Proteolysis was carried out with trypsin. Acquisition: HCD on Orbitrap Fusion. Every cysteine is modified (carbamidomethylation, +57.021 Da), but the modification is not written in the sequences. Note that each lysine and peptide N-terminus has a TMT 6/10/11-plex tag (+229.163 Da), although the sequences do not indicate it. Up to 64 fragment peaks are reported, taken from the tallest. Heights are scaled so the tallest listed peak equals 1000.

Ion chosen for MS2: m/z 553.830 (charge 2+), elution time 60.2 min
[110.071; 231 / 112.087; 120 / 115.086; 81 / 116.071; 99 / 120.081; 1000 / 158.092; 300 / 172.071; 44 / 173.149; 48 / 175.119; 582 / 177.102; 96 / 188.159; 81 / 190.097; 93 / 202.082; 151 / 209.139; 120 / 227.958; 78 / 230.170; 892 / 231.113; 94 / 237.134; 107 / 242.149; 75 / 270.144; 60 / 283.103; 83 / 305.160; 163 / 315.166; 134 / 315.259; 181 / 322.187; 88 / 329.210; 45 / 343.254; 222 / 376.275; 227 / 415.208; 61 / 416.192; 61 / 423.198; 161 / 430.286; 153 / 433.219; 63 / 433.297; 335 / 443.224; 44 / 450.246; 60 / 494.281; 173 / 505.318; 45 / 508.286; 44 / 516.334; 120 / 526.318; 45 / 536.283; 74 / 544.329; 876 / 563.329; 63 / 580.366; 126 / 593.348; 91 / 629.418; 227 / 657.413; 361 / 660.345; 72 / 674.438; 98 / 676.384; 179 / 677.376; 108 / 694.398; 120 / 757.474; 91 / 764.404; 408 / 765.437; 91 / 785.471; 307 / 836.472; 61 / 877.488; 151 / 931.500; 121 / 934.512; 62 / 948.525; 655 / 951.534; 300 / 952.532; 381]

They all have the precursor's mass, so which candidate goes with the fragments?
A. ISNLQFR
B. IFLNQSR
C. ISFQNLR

A, sequence ISNLQFR. Looking at matched b and y ions, we get 11 for A, 3 for B and 5 for C.

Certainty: secure
Peak labels: immonium R-NH3 = 112.087; immonium F = 120.081; y1-NH3 = 158.092; y1 = 175.119; internal-SN = 202.082; intact tag = 230.170; internal-LQ = 242.149; y2-NH3 = 305.160; internal-SNL = 315.166; a1 = 315.259; y2 = 322.187; b1 = 343.254; b2 = 430.286; y3-NH3 = 433.219; internal-SNLQ = 443.224; y3 = 450.246; a3 = 516.334; b3-H2O = 526.318; b3 = 544.329; y4 = 563.329; a4 = 629.418; b4 = 657.413; y5-NH3 = 660.345; y5 = 677.376; a5 = 757.474; y6 = 764.404; b5 = 785.471